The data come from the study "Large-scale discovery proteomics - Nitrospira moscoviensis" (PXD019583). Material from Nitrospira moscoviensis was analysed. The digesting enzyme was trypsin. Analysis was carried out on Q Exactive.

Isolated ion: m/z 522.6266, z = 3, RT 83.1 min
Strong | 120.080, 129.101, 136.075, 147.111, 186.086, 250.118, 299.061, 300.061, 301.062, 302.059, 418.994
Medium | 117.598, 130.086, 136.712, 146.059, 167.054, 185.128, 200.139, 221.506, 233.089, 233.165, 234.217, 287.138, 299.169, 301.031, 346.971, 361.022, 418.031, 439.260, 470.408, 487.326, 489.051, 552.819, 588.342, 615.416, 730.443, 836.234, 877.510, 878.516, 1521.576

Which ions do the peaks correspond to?
147.111: y1 +K | 487.326: y4 +LQV | 615.416: y5 +K | 730.443: y6 +D | 877.510: y7 +F | 439.260: y7 2+ | 552.819: y9 2+ +NI | 588.342: y10 2+ +A | 129.101: y1-H2O | 130.086: y1-NH3 | 250.118: a2 | 299.169: int. LAN | 120.080: F immonium | 136.075: Y immonium | 878.516: y7 13C

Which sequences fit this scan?
NYLANIFDKLQVK, confident, 99%

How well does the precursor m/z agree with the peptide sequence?
Theory gives m/z 522.6277; the error is then -2.1 ppm.

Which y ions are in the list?
y1, y4, y5, y6, y7, y9 and y10.

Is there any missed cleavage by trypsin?
Yes: after K9 (1 in all).

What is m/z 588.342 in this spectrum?
m/z 588.342 is y10 2+: the last 10 residues (ANIFDKLQVK), charge 2+.